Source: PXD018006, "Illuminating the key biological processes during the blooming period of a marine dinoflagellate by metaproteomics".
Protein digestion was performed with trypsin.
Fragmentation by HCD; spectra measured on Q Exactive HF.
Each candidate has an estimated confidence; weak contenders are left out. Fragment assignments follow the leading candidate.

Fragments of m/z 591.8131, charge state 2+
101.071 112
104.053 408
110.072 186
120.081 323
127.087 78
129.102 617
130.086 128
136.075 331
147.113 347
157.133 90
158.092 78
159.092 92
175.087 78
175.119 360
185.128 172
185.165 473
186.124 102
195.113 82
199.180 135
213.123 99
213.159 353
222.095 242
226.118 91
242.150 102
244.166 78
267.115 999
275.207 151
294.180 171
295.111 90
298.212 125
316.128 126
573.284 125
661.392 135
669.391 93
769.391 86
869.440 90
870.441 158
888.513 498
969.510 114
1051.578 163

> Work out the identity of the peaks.
147.113 is y1, 275.207 is y2, 661.392 is y6, 888.513 is y9, 1051.578 is y10, 295.111 is b2, 129.102 is y1-H2O, 130.086 is y1-NH3, 267.115 is a2, 104.053 is immonium M, 136.075 is immonium Y

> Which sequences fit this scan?
MYGGLTGLDKK (99%)